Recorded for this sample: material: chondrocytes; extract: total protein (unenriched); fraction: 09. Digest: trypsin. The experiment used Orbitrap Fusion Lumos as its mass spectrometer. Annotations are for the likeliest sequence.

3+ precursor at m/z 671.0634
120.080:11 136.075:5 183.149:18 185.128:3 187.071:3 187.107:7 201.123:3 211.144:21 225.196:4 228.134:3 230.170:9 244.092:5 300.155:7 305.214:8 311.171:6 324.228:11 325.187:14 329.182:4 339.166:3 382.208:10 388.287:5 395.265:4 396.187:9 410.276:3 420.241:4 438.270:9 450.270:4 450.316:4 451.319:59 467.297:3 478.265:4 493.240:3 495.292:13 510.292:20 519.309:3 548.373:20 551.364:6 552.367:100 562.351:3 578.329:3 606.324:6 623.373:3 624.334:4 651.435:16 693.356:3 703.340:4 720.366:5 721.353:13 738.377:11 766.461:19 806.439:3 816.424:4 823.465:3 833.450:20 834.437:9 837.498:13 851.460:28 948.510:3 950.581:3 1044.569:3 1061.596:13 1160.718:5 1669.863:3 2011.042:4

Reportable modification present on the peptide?
Yes. To be listed: a TMTpro tag on K17.

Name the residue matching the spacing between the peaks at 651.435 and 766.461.
The gap is 115.026, which matches aspartate (D), residue mass 115.027.

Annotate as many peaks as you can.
{"552.367": "y2", "451.319": "y1", "851.460": "b9", "211.144": "internal-PL", "510.292": "internal-PLLAD", "833.450": "b9-18", "766.461": "y4", "183.149": "internal-PL-28", "651.435": "y3", "325.187": "internal-PLN", "1061.596": "b11", "721.353": "b8-17", "837.498": "y5", "324.228": "internal-IPL", "738.377": "b8", "382.208": "internal-GPLN", "396.187": "b5-18", "834.437": "b9-17", "438.270": "internal-PLNI", "305.214": "intact tag", "300.155": "internal-LAD", "606.324": "b7-18", "1160.718": "y8", "244.092": "b3", "720.366": "b8-18", "624.334": "b7", "395.265": "internal-PLLA", "948.510": "b10", "228.134": "internal-LN", "823.465": "a9", "187.071": "b2", "185.128": "internal-LA", "493.240": "b6-18", "950.581": "y6", "339.166": "b4-18", "1044.569": "b11-17", "201.123": "internal-VT"}

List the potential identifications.
1. EGGLGPLNIPLLADVTK(tmtpro) - 0.99

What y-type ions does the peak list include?
y1, y2, y3, y4, y5, y6 and y8.

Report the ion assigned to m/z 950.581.
The m/z 950.581 peak is y6, meaning the last 6 residues (LADVTK), charge 1+.

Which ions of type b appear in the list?
b2, b3, b7, b8, b9, b10 and b11.